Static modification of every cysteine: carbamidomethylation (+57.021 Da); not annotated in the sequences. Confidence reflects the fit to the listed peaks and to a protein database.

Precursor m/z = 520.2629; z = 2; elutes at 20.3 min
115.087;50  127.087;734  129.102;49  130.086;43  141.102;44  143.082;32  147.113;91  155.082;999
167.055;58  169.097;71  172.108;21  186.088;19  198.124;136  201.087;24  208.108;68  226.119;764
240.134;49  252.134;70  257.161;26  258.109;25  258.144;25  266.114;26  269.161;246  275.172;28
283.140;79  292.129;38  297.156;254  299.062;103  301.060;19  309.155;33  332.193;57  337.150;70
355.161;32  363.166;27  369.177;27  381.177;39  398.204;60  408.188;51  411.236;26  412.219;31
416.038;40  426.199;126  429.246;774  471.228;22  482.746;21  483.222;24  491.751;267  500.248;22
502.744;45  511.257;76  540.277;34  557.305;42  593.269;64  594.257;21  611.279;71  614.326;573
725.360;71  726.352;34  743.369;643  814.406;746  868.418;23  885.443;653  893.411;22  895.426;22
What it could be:
1. GPAAEGQPGQK, 99%
Modified residues: none | Chemical formula: C43H70N14O16 | Explained intensity: 92% | Protein: Eukaryotic translation initiation factor 4 gamma 2 (EIF4G2, P78344) | Protein positions: 148-158 | Residues the ladder does not order: none
Identified fragments:
- y1, 147.11
- y2, 275.17
- y3, 332.19
- y4, 429.25
- y5, 557.31
- y6, 614.33
- y7, 743.37
- y8, 814.41
- y9, 885.44
- y10 2+, 491.75
- b2, 155.08
- b3, 226.12
- b4, 297.16
- b5, 426.20
- b6, 483.22
- b7, 611.28
- b10, 893.41
- y1-H2O, 129.10
- y1-NH3, 130.09
- y2-H2O, 257.16
- y2-NH3, 258.14
- y4-H2O, 411.24
- y4-NH3, 412.22
- y5-NH3, 540.28
- y7-H2O, 725.36
- y9-NH3, 868.42
- y10-H2O 2+, 482.75
- b3-H2O, 208.11
- b5-H2O, 408.19
- b7-H2O, 593.27
- b7-NH3, 594.26
- a2, 127.09
- a3, 198.12
- a4, 269.16
- a5, 398.20
- precursor-H2O 2+, 511.26
- internal-AA-CO, 115.09
- internal-PA-CO, 141.10
- internal-AA, 143.08
- internal-PA, 169.10
- internal-GQ, 186.09
- internal-AE, 201.09
- internal-PAA, 240.13
- internal-AEG, 258.11
- internal-GQP, 283.14
- internal-PAAE, 369.18

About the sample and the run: The sample material stems from Homo sapiens. Sample details: material: cells; strain: 143B.TK- and its rho0 derivative (mixed); method: SILAC labelling, Q Exactive; silac mix: rho0 cells versus parental 143B.TK- cells. Dissociation method: HCD.